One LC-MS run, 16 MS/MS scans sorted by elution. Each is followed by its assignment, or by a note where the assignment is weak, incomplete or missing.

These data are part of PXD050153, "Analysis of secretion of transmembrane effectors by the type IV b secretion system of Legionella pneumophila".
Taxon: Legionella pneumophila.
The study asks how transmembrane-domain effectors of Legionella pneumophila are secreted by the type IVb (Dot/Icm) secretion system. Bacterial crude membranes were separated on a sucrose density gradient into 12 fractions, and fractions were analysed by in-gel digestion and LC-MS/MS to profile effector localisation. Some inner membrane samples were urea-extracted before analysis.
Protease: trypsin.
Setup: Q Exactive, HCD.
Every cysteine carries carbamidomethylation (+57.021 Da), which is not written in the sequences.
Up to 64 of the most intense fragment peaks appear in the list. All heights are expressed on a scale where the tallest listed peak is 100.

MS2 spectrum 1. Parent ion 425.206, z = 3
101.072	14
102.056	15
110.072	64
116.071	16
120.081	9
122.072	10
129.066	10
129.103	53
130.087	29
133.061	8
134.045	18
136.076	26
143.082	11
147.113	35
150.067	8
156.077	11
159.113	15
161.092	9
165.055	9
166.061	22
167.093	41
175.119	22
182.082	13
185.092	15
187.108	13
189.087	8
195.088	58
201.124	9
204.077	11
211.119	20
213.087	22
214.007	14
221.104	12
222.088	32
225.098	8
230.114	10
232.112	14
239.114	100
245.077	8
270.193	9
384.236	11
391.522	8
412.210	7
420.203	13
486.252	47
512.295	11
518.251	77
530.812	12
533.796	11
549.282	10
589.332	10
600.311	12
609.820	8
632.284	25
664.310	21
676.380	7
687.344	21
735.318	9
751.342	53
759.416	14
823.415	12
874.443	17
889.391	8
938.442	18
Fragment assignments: 147.113 [y1], 676.380 [y5], 823.415 [y6], 412.210 [y6^2], 938.442 [y7], 518.251 [y8^2], 391.522 [y9^3], 239.114 [b2], 129.103 [y1-18], 130.087 [y1-17], 759.416 [y6-64], 874.443 [y7-64], 486.252 [y8-64^2], 221.104 [b2-18], 211.119 [a2], 102.056 [immonium E], 110.072 [immonium H], 120.081 [immonium F]
Best match: THPDM(ox)ERPFK [high, 99%]
Modifications: oxidation on M5; Molecular formula: C55H84N16O17S

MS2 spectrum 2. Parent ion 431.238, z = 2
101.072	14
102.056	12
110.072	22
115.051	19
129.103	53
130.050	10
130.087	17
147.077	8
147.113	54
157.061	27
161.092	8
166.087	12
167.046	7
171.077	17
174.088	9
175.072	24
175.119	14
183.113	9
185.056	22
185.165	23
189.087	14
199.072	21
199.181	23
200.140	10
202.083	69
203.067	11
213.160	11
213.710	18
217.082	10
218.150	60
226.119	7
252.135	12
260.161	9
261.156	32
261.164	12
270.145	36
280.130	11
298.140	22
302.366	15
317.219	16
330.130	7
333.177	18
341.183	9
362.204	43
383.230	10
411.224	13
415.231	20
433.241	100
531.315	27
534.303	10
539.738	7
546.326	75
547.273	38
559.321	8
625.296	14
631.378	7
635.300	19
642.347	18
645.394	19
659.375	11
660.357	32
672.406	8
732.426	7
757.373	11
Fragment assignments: 147.113 [y1], 261.156 [y2], 362.204 [y3], 433.241 [y4], 546.326 [y5], 645.394 [y6], 732.426 [y7], 217.082 [b2], 129.103 [y1-18], 130.087 [y1-17], 415.231 [y4-18], 199.072 [b2-18], 298.140 [b3-18], 411.224 [b4-18], 102.056 [a1], 189.087 [a2]
Best match: ESVLATNK [high, 99%]
Modifications: none; Molecular formula: C36H64N10O14

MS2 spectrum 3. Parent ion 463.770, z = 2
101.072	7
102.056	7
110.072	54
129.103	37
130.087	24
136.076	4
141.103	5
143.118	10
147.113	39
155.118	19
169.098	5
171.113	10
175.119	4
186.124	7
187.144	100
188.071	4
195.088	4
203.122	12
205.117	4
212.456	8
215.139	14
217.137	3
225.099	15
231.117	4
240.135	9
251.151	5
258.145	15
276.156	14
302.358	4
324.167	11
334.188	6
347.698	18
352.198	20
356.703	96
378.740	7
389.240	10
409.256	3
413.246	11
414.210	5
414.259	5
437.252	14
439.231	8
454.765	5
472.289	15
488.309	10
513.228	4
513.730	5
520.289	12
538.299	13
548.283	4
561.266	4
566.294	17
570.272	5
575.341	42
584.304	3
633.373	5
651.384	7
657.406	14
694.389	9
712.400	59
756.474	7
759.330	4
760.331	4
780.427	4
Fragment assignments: 147.113 [y1], 276.156 [y2], 389.240 [y3], 488.309 [y4], 575.341 [y5], 712.400 [y6], 356.703 [y6^2], 413.246 [y7^2], 215.139 [b2], 352.198 [b3], 439.231 [b4], 538.299 [b5], 651.384 [b6], 780.427 [b7], 129.103 [y1-18], 130.087 [y1-17], 258.145 [y2-18], 694.389 [y6-18], 347.698 [y6-18^2], 334.188 [b3-18], 520.289 [b5-18], 633.373 [b6-18], 187.144 [a2], 454.765 [parent-18^2], 225.099 [HS internal], 251.151 [LH internal], 324.167 [HSV internal], 437.252 [LHSV internal], 102.056 [immonium E], 110.072 [immonium H]
Best match: TLHSVIEK [high, 99%]
Modifications: none; Molecular formula: C41H71N11O13

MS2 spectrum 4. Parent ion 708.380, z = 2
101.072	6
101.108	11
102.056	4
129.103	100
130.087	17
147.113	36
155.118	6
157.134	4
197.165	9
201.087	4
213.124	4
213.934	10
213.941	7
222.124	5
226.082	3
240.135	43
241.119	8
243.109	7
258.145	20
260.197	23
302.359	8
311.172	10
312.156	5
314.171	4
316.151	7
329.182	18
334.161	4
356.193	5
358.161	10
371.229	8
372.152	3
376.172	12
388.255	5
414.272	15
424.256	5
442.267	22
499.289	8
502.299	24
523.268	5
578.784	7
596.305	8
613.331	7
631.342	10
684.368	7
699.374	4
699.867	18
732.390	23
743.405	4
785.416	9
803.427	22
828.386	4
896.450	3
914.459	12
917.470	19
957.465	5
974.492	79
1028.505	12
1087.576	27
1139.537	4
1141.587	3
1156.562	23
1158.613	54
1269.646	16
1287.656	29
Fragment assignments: 147.113 [y1], 260.197 [y2], 388.255 [y3], 502.299 [y4], 631.342 [y5], 732.390 [y6], 803.427 [y7], 917.470 [y8], 974.492 [y9], 1087.576 [y10], 1158.613 [y11], 1287.656 [y12], 258.145 [b2], 329.182 [b3], 442.267 [b4], 499.289 [b5], 613.331 [b6], 684.368 [b7], 785.416 [b8], 914.459 [b9], 1028.505 [b10], 1156.562 [b11], 578.784 [b11^2], 1269.646 [b12], 129.103 [y1-18], 130.087 [y1-17], 371.229 [y3-17], 957.465 [y9-17], 1141.587 [y11-17], 240.135 [b2-18], 241.119 [b2-17], 311.172 [b3-18], 312.156 [b3-17], 424.256 [b4-18], 596.305 [b6-17], 896.450 [b9-18], 1139.537 [b11-17], 101.108 [a1], 414.272 [a4], 699.374 [parent-18^2], 699.867 [parent-17^2], 201.087 [EA internal], 243.109 [NQ internal], 314.171 [EAL internal], 356.193 [NQI internal], 372.152 [ENQ internal], 101.072 [immonium Q], 102.056 [immonium E]
Best match: KEALGNATENQIK [high, 99%]
Modifications: none; Molecular formula: C59H102N18O22

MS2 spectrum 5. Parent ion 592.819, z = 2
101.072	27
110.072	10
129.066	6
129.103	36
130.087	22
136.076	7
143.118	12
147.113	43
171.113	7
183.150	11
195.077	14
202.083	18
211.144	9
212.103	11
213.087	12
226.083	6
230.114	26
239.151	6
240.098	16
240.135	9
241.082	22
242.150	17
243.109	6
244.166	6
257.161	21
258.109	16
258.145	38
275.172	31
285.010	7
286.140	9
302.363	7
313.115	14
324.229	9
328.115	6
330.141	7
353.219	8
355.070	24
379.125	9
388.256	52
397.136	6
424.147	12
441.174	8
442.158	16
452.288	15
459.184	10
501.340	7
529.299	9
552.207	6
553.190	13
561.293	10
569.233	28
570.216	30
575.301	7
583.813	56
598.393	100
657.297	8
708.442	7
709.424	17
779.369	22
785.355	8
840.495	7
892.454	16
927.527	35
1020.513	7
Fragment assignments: 147.113 [y1], 275.172 [y2], 388.256 [y3], 501.340 [y4], 598.393 [y5], 840.495 [y7], 927.527 [y8], 258.109 [b2], 459.184 [b4], 129.103 [y1-18], 130.087 [y1-17], 257.161 [y2-18], 258.145 [y2-17], 709.424 [y6-17], 240.098 [b2-18], 241.082 [b2-17], 328.115 [b3-17], 441.174 [b4-18], 442.158 [b4-17], 569.233 [b5-18], 570.216 [b5-17], 779.369 [b7-18], 892.454 [b8-18], 1020.513 [b9-18], 101.072 [a1], 230.114 [a2], 583.813 [parent-18^2], 183.150 [PI-28 internal], 202.083 [SN internal], 211.144 [PI internal], 242.150 [LQ internal], 243.109 [NQ internal], 324.229 [PIL internal], 330.141 [SNQ internal], 452.288 [QPIL internal]
Best match: QESNQPILQK [high, 99%]
Modifications: none; Molecular formula: C50H85N15O18

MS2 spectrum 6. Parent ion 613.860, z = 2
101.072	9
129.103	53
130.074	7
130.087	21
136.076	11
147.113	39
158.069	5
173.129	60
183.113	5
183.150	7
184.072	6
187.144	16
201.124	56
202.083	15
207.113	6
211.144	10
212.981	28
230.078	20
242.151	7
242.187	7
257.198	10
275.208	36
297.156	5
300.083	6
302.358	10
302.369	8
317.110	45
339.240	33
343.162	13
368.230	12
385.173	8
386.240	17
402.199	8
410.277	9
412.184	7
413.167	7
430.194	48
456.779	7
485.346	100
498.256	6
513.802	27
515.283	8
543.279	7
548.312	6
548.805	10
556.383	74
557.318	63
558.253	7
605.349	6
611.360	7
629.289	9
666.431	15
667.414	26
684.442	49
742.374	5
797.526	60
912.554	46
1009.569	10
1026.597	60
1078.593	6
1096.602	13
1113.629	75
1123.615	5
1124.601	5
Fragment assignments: 147.113 [y1], 275.208 [y2], 485.346 [y4], 556.383 [y5], 684.442 [y6], 797.526 [y7], 912.554 [y8], 456.779 [y8^2], 1026.597 [y9], 513.802 [y9^2], 1113.629 [y10], 557.318 [y10^2], 201.124 [b2], 430.194 [b4], 543.279 [b5], 742.374 [b7], 129.103 [y1-18], 130.087 [y1-17], 257.198 [y2-18], 667.414 [y6-17], 1009.569 [y9-17], 1096.602 [y10-17], 548.312 [y10-18^2], 548.805 [y10-17^2], 183.113 [b2-18], 297.156 [b3-18], 412.184 [b4-18], 413.167 [b4-17], 173.129 [a2], 402.199 [a4], 515.283 [a5], 605.349 [parent-17^2], 183.150 [PI-28 internal], 184.072 [SN-18 internal], 202.083 [SN internal], 211.144 [PI internal], 230.078 [ND internal], 242.151 [LQ internal], 242.187 [IK internal], 317.110 [SND internal], 339.240 [PIK internal], 343.162 [NDL internal], 410.277 [APIK internal], 101.072 [immonium Q]
Best match: ISNDLQAPIKK [high, 99%]
Modifications: none; Molecular formula: C54H95N15O17

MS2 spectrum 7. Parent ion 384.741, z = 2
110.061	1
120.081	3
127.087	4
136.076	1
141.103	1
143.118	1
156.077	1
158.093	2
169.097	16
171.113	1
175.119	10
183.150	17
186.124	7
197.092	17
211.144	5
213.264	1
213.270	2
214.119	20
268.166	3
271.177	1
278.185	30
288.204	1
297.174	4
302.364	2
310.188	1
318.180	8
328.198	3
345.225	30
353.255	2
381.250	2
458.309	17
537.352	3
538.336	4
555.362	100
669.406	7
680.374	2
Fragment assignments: 175.119 [y1], 288.204 [y2], 345.225 [y3], 458.309 [y4], 555.362 [y5], 278.185 [y5^2], 669.406 [y6], 214.119 [b2], 158.093 [y1-17], 271.177 [y2-17], 328.198 [y3-17], 538.336 [y5-17], 197.092 [b2-17], 186.124 [a2], 143.118 [IG-28 internal], 171.113 [IG internal], 183.150 [PI-28 internal], 211.144 [PI internal], 268.166 [PIG internal], 381.250 [PIGI internal]
Best match: VNPIGIR [high, 99%]
Modifications: none; Molecular formula: C34H61N11O9; Source protein: Small ribosomal subunit protein uS3 (rpsC, Q5ZYN7); Location: 5-11

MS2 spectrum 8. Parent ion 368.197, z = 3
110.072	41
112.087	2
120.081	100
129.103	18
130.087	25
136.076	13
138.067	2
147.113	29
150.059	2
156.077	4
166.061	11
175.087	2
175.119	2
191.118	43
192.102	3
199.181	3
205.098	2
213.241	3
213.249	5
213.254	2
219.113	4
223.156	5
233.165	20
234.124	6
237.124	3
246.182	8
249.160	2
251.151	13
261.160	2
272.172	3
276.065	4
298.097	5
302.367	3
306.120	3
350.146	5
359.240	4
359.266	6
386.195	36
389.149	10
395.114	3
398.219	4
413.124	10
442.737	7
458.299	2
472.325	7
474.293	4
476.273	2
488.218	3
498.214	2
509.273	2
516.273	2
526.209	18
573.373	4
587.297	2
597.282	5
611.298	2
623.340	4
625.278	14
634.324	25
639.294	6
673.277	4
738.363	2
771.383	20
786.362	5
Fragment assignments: 147.113 [y1], 246.182 [y2], 359.266 [y3], 474.293 [y4], 634.324 [y5], 771.383 [y6], 386.195 [y6^2], 442.737 [y7^2], 516.273 [y8^2], 219.113 [b2], 129.103 [y1-18], 130.087 [y1-17], 191.118 [a2], 223.156 [IH-28 internal], 233.165 [FI-28 internal], 251.151 [IH internal], 261.160 [FI internal], 276.065 [CD internal], 298.097 [HC internal], 389.149 [CDL internal], 398.219 [FIH internal], 413.124 [HCD internal], 488.218 [CDLV internal], 526.209 [IHCD internal], 110.072 [immonium H], 120.081 [immonium F]
Best match: AFIHCDLVK [high, 99%]
Modifications: only the fixed ones; Molecular formula: C50H79N13O13S; Source protein: Type 4 apparatus protein DotZ (dotZ, Q5ZV91); Location: 177-185

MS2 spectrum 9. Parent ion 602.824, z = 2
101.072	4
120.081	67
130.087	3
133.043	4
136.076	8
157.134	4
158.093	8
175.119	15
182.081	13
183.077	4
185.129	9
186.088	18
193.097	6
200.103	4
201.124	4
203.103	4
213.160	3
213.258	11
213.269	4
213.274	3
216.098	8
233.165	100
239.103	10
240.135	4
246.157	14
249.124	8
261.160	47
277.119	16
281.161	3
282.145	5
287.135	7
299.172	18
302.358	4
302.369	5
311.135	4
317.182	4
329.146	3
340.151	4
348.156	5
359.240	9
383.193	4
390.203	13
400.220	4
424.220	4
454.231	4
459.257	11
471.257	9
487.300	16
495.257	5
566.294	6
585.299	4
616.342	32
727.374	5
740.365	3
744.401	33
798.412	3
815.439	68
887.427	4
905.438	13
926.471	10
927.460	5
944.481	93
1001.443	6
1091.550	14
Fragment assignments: 175.119 [y1], 246.157 [y2], 359.240 [y3], 487.300 [y4], 616.342 [y5], 744.401 [y6], 815.439 [y7], 944.481 [y8], 1091.550 [y9], 261.160 [b2], 390.203 [b3], 158.093 [y1-17], 727.374 [y6-17], 798.412 [y7-17], 926.471 [y8-18], 927.460 [y8-17], 233.165 [a2], 157.134 [LA-28 internal], 185.129 [LA internal], 200.103 [AQ internal], 249.124 [FE-28 internal], 277.119 [FE internal], 311.135 [EAQ-18 internal], 329.146 [EAQ internal], 348.156 [FEA internal], 101.072 [immonium Q], 120.081 [immonium F]
Best match: LFEAQEQLAR [high, 99%]
Modifications: none; Molecular formula: C53H85N15O17

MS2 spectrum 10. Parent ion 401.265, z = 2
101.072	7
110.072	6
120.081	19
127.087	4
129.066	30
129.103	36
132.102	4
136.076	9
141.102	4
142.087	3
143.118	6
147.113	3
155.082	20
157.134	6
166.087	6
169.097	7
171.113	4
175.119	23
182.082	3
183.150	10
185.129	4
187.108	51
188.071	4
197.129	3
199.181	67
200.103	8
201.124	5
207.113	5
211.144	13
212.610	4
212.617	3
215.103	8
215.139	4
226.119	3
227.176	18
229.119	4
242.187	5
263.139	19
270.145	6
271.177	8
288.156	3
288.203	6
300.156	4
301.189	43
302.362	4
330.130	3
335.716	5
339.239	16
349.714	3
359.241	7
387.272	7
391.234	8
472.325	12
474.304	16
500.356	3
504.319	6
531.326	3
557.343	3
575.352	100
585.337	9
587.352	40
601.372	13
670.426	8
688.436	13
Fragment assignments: 175.119 [y1], 288.203 [y2], 387.272 [y3], 474.304 [y4], 575.352 [y5], 688.436 [y6], 227.176 [b2], 271.177 [y2-17], 557.343 [y5-18], 670.426 [y6-18], 335.716 [y6-18^2], 199.181 [a2], 270.145 [TSV-18 internal], 288.156 [TSV internal]
Best match: LLTSVIR [low, 50%]; alternatively LITSVIR [low, 50%]

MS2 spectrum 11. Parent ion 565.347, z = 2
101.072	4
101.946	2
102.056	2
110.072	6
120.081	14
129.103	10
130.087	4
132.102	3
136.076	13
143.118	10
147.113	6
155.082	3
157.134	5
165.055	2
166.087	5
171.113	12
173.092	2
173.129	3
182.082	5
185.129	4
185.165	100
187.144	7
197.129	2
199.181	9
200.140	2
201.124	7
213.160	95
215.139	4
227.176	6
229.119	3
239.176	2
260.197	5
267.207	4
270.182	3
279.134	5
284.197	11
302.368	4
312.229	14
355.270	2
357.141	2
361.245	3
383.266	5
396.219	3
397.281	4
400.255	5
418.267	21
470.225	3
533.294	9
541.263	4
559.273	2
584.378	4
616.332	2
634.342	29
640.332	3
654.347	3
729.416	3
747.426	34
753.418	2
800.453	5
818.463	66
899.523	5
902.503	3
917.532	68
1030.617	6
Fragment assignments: 147.113 [y1], 260.197 [y2], 361.245 [y3], 418.267 [y4], 533.294 [y5], 634.342 [y6], 747.426 [y7], 818.463 [y8], 917.532 [y9], 1030.617 [y10], 213.160 [b2], 312.229 [b3], 383.266 [b4], 129.103 [y1-18], 130.087 [y1-17], 400.255 [y4-18], 616.332 [y6-18], 729.416 [y7-18], 800.453 [y8-18], 899.523 [y9-18], 185.165 [a2], 355.270 [a4], 143.118 [VA-28 internal], 157.134 [AL-28 internal], 171.113 [VA internal], 185.129 [AL internal], 187.144 [LT-28 internal], 197.129 [LT-18 internal], 215.139 [LT internal], 284.197 [LVA internal], 397.281 [LVAL internal]
Best match: VLVALTDGTLK [high, 99%]
Modifications: none; Molecular formula: C51H92N12O16

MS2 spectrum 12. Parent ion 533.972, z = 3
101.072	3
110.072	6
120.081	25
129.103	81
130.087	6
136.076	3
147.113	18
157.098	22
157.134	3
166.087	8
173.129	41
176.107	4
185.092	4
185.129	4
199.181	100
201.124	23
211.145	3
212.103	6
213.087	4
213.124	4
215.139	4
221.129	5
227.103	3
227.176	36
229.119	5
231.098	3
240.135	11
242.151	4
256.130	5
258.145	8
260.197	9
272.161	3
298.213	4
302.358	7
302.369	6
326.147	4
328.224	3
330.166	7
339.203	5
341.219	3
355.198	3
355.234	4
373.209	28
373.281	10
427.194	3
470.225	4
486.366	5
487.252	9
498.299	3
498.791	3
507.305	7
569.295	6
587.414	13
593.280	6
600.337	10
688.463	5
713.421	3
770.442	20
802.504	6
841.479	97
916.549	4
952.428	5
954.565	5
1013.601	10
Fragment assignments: 147.113 [y1], 260.197 [y2], 373.281 [y3], 486.366 [y4], 587.414 [y5], 688.463 [y6], 802.504 [y7], 916.549 [y8], 1013.601 [y9], 507.305 [y9^2], 157.098 [b2], 258.145 [b3], 130.087 [y1-17], 498.299 [y9-18^2], 498.791 [y9-17^2], 240.135 [b3-18], 339.203 [b4-18], 569.295 [b6-18], 129.103 [a2], 326.147 [PNN internal], 328.224 [TIL internal], 330.166 [TVE internal], 427.194 [TPNN internal]
Best match: GVTVETPNNTTILLK [high, 99%]
Modifications: none; Molecular formula: C70H122N18O24; Source protein: Large ribosomal subunit protein uL6 (rplF, Q5ZYM8); Location: 122-136

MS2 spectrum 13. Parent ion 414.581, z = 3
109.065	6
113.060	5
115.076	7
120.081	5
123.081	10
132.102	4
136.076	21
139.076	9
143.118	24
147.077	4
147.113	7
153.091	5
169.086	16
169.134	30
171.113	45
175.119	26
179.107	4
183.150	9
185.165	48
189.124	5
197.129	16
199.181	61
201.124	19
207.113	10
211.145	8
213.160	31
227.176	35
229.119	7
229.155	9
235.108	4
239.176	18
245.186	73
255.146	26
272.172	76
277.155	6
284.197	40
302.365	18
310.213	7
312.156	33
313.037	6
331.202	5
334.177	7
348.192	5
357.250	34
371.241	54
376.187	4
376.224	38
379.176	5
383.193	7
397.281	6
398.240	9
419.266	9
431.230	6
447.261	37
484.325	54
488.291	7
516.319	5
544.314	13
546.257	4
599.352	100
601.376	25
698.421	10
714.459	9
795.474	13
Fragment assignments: 175.119 [y1], 272.172 [y2], 371.241 [y3], 484.325 [y4], 599.352 [y5], 698.421 [y6], 795.474 [y7], 398.240 [y7^2], 213.160 [b2], 376.224 [b3], 447.261 [b4], 544.314 [b5], 255.146 [y2-17], 185.165 [a2], 419.266 [a4], 516.319 [a5], 169.134 [PV-28 internal], 197.129 [PV internal], 201.124 [DI-28 internal], 207.113 [YA-28 internal], 229.119 [DI internal], 235.108 [YA internal], 277.155 [IY internal], 310.213 [IVP internal], 312.156 [PVD internal], 348.192 [IYA internal], 383.193 [APVD internal], 431.230 [YAPV internal], 136.076 [immonium Y]
Best match: VIYAPVDIVPR [high, 99%]
Modifications: none; Molecular formula: C59H96N14O15; Source protein: NADH-quinone oxidoreductase subunit C (nuoC, Q5ZRU0); Location: 195-205

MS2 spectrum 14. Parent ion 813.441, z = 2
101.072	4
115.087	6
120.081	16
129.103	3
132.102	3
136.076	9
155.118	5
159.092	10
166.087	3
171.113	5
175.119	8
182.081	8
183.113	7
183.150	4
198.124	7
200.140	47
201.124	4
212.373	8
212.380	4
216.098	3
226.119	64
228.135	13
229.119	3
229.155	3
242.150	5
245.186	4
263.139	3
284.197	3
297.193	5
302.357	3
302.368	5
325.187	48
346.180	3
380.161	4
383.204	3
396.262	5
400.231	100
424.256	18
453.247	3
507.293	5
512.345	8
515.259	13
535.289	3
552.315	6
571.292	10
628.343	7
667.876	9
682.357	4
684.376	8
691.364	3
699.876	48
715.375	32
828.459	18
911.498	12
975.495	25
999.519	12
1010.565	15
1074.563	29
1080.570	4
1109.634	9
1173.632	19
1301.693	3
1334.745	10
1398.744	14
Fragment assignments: 175.119 [y1], 400.231 [y3], 515.259 [y4], 628.343 [y5], 715.375 [y6], 828.459 [y7], 975.495 [y8], 1074.563 [y9], 1173.632 [y10], 1301.693 [y11], 1398.744 [y12], 699.876 [y12^2], 228.135 [b2], 325.187 [b3], 453.247 [b4], 552.315 [b5], 911.498 [b8], 383.204 [y3-17], 1010.565 [y9-64], 1109.634 [y10-64], 1334.745 [y12-64], 667.876 [y12-64^2], 691.364 [y12-17^2], 535.289 [b5-17], 200.140 [a2], 297.193 [a3], 183.113 [IS-18 internal], 198.124 [PQ-28 internal], 201.124 [IS internal], 226.119 [PQ internal], 229.119 [ID internal], 346.180 [VVM(ox) internal], 424.256 [PQVV internal], 571.292 [PQVVM(ox) internal], 684.376 [PQVVM(ox)I internal], 101.072 [immonium Q]
Best match: NLPQVVM(ox)ISIDPQR [high, 99%]
Modifications: oxidation on M7; Molecular formula: C70H120N20O22S

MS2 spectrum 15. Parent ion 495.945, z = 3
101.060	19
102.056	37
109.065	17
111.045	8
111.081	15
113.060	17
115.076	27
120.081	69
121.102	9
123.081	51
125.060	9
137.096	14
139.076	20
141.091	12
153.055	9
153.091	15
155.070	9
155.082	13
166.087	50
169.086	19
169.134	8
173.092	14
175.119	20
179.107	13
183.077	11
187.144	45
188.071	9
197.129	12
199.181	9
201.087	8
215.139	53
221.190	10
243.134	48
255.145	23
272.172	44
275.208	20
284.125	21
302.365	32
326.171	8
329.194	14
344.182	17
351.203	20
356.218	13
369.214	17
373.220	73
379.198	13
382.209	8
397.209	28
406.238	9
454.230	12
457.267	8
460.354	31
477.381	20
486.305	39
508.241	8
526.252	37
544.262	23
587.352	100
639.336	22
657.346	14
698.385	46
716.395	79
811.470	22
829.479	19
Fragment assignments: 175.119 [y1], 272.172 [y2], 373.220 [y3], 486.305 [y4], 587.352 [y5], 716.395 [y6], 829.479 [y7], 201.087 [b2], 544.262 [b5], 657.346 [b6], 255.145 [y2-17], 698.385 [y6-18], 811.470 [y7-18], 406.238 [y7-18^2], 183.077 [b2-18], 284.125 [b3-18], 397.209 [b4-18], 526.252 [b5-18], 639.336 [b6-18], 102.056 [a1], 173.092 [a2], 187.144 [TL-28 internal], 197.129 [TL-18 internal], 215.139 [TL internal], 243.134 [LE internal], 326.171 [TLE-18 internal], 344.182 [TLE internal], 356.218 [LEI internal], 457.267 [TLEI internal]
Best match: EATLEILETLTPR [high, 99%]
Modifications: none; Molecular formula: C65H112N16O23

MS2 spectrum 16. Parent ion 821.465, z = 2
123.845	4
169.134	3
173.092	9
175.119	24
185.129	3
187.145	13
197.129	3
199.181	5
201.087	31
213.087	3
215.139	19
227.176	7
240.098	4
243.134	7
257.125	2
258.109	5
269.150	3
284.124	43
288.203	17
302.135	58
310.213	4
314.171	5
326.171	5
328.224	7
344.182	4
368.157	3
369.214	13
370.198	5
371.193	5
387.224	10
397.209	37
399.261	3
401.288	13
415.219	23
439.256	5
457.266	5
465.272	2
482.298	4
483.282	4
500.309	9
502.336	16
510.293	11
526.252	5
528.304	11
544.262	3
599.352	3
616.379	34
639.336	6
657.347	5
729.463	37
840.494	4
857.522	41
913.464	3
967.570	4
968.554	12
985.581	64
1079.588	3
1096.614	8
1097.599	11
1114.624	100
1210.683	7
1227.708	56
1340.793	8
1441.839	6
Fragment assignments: 175.119 [y1], 288.203 [y2], 401.288 [y3], 502.336 [y4], 616.379 [y5], 729.463 [y6], 857.522 [y7], 985.581 [y8], 1114.624 [y9], 1227.708 [y10], 1340.793 [y11], 1441.839 [y12], 201.087 [b2], 302.135 [b3], 415.219 [b4], 528.304 [b5], 657.347 [b6], 913.464 [b8], 599.352 [y5-17], 840.494 [y7-17], 967.570 [y8-18], 968.554 [y8-17], 1096.614 [y9-18], 1097.599 [y9-17], 1210.683 [y10-17], 284.124 [b3-18], 397.209 [b4-18], 510.293 [b5-18], 639.336 [b6-18], 173.092 [a2], 387.224 [a4], 500.309 [a5], 187.145 [TL-28 internal], 197.129 [TL-18 internal], 199.181 [LL-28 internal], 215.139 [TL internal], 227.176 [LL internal], 240.098 [EQ-18 internal], 243.134 [LE internal], 257.125 [QQ internal], 258.109 [EQ internal], 310.213 [TLL-18 internal], 326.171 [ETL-18 internal], 328.224 [TLL internal], 344.182 [ETL internal], 371.193 [LEQ internal], 457.266 [ETLL internal]
Best match: AETLLEQQLNTLLR [high, 99%]
Modifications: none; Molecular formula: C71H124N20O24